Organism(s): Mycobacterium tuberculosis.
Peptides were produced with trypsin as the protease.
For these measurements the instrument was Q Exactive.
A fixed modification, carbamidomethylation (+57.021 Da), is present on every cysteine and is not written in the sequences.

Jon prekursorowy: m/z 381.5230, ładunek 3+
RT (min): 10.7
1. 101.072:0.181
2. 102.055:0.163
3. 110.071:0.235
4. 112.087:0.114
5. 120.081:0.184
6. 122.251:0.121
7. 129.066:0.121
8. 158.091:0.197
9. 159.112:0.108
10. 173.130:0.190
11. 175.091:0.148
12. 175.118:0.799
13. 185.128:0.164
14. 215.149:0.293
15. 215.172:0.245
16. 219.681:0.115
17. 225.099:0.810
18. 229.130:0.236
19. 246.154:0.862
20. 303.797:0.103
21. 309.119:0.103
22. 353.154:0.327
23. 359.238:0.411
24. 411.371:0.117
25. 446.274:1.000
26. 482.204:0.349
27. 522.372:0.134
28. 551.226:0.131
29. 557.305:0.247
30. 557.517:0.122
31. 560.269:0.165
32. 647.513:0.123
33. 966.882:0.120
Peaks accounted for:
| m/z | ion |
|---|---|
| 175.118 | y1+ |
| 246.154 | y2+ |
| 359.238 | y3+ |
| 446.274 | y4+ |
| 225.099 | b2+ |
| 353.154 | b3+ |
| 482.204 | b4+ |
| 158.091 | y1-NH3+ |
| 229.130 | y2-NH3+ |
| 557.305 | y5-NH3+ |
| 551.226 | b5-H2O+ |
| 185.128 | int(IA) |
| 101.072 | imm(Q) |
| 102.055 | imm(E) |
| 110.071 | imm(H) |
| 112.087 | imm(R-NH3) |
Best candidate: SHQESQSIAR
Match probability: 99%
Elemental formula: C45H75N17O18
Mass error: -0.4 ppm
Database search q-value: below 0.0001
Observed mass: 1141.547 Da
Order not fixed by the main ion series: S1-H2, S5-Q6